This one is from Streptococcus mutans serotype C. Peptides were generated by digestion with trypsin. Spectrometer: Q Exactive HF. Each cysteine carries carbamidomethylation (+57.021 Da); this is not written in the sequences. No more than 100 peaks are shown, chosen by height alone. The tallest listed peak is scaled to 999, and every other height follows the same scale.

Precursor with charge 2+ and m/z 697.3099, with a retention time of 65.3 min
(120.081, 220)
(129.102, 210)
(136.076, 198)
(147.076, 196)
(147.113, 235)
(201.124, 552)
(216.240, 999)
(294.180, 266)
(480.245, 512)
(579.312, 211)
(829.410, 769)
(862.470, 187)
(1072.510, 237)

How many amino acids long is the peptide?
Residues: 12.

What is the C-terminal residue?
The residue is lysine (K).

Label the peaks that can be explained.
* 147.113 = y1 +K
* 294.180 = y2 +F
* 480.245 = y4 +GE
* 579.312 = y5 +V
* 829.410 = y7 +SY
* 1072.510 = y9 +GW
* 129.102 = y1-18
* 147.076 = a2
* 120.081 = Imm-F
* 136.076 = Imm-Y

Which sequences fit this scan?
{"SSM[+15.9949]GWSYVGEFK": "99%"}

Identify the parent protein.
MORN repeat protein (IGS65_007980, A0AAX1K1H2), residues 87 to 98.